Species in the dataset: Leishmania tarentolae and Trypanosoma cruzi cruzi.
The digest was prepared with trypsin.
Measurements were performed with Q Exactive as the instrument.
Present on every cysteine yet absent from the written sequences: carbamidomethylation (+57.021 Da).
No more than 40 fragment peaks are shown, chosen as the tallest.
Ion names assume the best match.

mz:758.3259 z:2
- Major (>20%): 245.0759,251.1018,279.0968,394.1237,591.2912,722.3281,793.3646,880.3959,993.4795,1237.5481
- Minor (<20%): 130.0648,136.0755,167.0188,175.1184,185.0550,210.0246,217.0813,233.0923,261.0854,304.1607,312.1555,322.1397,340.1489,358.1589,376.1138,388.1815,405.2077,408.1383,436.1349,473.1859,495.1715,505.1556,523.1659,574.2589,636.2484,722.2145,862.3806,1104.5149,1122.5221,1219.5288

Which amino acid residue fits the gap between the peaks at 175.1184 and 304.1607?
The peaks are 129.0423 apart, matching glutamate (E) with residue mass 129.0426.

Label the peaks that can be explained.
175.1184 y1, 304.1607 y2, 405.2077 y3, 591.2912 y4, 722.3281 y5, 793.3646 y6, 880.3959 y7, 993.4795 y8, 1122.5221 y9, 1237.5481 y10, 279.0968 b2, 394.1237 b3, 523.1659 b4, 636.2484 b5, 388.1815 y3-17, 574.2589 y4-17, 862.3806 y7-18, 1104.5149 y9-18, 1219.5288 y10-18, 261.0854 b2-18, 376.1138 b3-18, 505.1556 b4-18, 251.1018 a2, 495.1715 a4, 217.0813 int. DE-28, 245.0759 int. DE, 340.1489 int. DEL-18, 358.1589 int. DEL, 408.1383 int. YDE, 136.0755 imm(Y)

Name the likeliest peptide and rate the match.
1. DYDELSAMWTER 99%

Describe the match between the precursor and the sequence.
Against the calculated m/z of 758.3247, the error is +1.6 ppm.